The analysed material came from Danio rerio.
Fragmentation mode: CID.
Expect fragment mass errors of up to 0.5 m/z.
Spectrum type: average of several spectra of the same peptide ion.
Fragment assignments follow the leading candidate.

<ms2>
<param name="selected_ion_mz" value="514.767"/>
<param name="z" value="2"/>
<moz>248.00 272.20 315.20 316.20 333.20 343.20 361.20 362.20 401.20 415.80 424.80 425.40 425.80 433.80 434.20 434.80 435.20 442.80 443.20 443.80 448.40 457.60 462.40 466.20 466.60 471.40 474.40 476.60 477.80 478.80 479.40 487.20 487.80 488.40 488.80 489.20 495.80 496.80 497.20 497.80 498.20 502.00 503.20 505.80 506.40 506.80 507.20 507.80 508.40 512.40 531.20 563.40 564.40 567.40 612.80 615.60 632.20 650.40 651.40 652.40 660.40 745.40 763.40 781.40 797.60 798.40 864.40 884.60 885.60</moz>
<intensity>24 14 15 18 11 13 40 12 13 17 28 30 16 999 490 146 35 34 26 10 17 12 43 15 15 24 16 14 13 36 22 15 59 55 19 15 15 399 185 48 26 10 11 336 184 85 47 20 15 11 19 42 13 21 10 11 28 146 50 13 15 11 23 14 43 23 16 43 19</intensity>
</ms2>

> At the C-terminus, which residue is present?
The residue is lysine (K).

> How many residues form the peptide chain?
Length: 10 residues.

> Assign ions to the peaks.
m/z 462.40: y4
m/z 563.40: y5
m/z 650.40: y6
m/z 797.60: y7
m/z 884.60: y8
m/z 442.80: y8++
m/z 567.40: b6
m/z 433.80: y8-H2O++
m/z 763.40: b8-H2O
m/z 505.80: p-H2O++
m/z 564.40: y5 isotope
m/z 651.40: y6 isotope
m/z 798.40: y7 isotope
m/z 885.60: y8 isotope

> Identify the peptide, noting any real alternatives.
GSSFSTTITK (prob. 0.99)

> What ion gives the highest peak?
The peak at m/z 433.80 is the ion y8-H2O++, which here means the last 8 residues (SFSTTITK), charge 2+ after loss of water.